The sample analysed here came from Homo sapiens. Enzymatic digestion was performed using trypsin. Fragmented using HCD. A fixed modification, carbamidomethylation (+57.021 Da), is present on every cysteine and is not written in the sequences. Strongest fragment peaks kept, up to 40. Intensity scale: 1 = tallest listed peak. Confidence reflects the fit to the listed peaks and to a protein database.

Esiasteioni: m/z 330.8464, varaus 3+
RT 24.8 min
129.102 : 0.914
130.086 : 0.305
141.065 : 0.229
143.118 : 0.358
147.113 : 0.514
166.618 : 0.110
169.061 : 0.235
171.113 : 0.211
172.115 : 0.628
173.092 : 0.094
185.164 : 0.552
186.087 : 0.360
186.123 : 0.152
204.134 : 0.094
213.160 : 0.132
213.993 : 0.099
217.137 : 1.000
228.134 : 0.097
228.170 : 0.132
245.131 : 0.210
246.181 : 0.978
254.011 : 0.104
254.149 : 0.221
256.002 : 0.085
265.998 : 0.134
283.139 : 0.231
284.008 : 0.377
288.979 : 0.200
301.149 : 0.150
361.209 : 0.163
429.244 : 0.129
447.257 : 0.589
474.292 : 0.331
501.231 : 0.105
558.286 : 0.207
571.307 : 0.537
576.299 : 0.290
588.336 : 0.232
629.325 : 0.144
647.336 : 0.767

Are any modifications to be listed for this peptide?
Yes. The peptide carries the following: deamidation on N6.

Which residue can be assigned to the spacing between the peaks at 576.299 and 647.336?
Gap: 71.037 | Match: alanine (A) | Residue mass: 71.037

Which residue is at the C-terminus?
K, that is, lysine.

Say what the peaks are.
{"y1-H2O": 129.102, "y1-NH3": 130.086, "y1": 147.113, "y3(2+)": 166.618, "a2": 217.137, "b2": 245.131, "internal N[+0.9840]GK": 301.149, "y4-H2O": 429.244, "y4": 447.257, "y5-H2O": 558.286, "y5": 576.299, "y6-H2O": 629.325, "y6": 647.336}

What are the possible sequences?
MLVAEN[+0.9840]GKK (confidence 0.99)

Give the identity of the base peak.
Peak m/z 217.137 -> a2: the first 2 residues (ML), charge 1+, minus CO.